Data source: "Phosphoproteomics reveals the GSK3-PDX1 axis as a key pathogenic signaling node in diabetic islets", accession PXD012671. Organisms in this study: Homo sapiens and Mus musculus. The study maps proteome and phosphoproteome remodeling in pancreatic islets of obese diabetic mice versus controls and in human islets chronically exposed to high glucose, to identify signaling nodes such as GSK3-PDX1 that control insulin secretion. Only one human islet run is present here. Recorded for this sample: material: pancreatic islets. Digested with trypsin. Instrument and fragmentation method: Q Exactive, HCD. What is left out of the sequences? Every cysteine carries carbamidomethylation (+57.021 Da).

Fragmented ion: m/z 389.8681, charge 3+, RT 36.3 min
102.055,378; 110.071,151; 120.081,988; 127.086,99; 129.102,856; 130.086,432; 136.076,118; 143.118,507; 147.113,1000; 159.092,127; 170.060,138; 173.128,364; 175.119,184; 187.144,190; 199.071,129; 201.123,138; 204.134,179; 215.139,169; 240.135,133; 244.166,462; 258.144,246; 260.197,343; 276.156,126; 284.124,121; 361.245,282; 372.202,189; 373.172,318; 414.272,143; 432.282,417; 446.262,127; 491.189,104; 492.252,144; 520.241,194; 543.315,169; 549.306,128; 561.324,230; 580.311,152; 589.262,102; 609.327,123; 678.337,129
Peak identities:
102.06 Imm-E
120.08 Imm-F
129.10 y1-H2O
130.09 y1-NH3
147.11 y1
187.14 int TL-CO
215.14 int TL
240.14 b2-H2O
258.14 b2
260.20 y2
361.25 y3
373.17 b3
414.27 y4-H2O
432.28 y4
520.24 b4
543.32 y5-H2O
561.32 y5
589.26 b5-H2O
Interpretation: KEDFSEATLK (0.99)
Chemical formula: C51H82N12O19
Precursor mass error: +0.5 ppm
Intensity explained: 63%
Protein: Quinone oxidoreductase PIG3 (TP53I3, Q53FA7)
Position in protein: 194-203
Precursor neutral mass: 1166.582 Da
Order taken from the database: K1-E2